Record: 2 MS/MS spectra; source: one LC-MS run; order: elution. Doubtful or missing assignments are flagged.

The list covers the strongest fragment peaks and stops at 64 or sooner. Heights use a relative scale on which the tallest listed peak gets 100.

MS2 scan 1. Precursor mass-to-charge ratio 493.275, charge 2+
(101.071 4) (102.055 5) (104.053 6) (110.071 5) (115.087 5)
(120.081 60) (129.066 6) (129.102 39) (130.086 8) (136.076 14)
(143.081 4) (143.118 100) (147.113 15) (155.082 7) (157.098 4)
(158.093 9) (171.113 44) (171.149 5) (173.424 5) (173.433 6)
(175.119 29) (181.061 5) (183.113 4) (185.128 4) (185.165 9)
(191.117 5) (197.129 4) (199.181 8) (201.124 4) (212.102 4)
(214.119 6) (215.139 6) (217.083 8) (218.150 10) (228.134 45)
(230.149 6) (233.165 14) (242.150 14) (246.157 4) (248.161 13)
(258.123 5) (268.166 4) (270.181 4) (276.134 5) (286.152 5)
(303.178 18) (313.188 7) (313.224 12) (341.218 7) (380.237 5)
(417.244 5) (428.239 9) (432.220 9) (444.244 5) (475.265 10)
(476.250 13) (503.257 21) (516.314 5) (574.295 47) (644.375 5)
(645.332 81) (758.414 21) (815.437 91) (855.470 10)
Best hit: AVAVAAAADAR - 98%
Modifications: none; Monoisotopic mass: 984.5352 Da; Explained intensity: 52%; Backbone bonds with an ion: 8 of 10; Species: Bos taurus; Measured neutral mass: 984.535 Da
What each peak is: 143.12: a2; 815.44: y9; 645.33: y7; 574.30: y6; 171.11: b2; 175.12: y1; 503.26: y5; 242.15: b3; 313.22: a4; 432.22: y4; 158.09: y1-NH3; 341.22: b4; 313.19: internal AVAA; 214.12: internal AAA; 115.09: internal AA-CO; 143.08: internal AA; 246.16: y2; 270.18: internal VAV

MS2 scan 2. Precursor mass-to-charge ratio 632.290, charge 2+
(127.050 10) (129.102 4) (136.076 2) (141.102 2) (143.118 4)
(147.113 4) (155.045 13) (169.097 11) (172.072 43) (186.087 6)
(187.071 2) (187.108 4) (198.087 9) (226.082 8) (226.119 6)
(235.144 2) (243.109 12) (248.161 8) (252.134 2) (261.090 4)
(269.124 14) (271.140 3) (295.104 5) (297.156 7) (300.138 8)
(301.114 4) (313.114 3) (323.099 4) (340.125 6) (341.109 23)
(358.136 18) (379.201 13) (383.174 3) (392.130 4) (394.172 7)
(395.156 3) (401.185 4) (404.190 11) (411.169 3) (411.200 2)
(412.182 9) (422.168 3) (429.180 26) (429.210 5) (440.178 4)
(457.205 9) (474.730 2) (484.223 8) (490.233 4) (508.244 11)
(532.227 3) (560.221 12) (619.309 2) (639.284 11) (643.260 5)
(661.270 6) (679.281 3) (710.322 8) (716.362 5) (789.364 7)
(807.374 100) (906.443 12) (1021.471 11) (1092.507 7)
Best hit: no peptide assigned
Measured neutral mass: 1262.565 Da

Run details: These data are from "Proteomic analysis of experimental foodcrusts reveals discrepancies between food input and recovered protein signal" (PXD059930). Salmon, beef fat and beetroot were mixed in 20% steps (21 mixtures), cooked repeatedly in ceramic vessels and the charred foodcrust was sampled after the 1st, 5th and 9th cooking and after 52 days of burial. Proteomics tested how well the recovered proteins reflect the food input. This deposit holds a few food reference runs and a foodcrust run. Peptides were generated by digestion with trypsin. The instrument was Orbitrap Fusion, and the fragmentation method was HCD.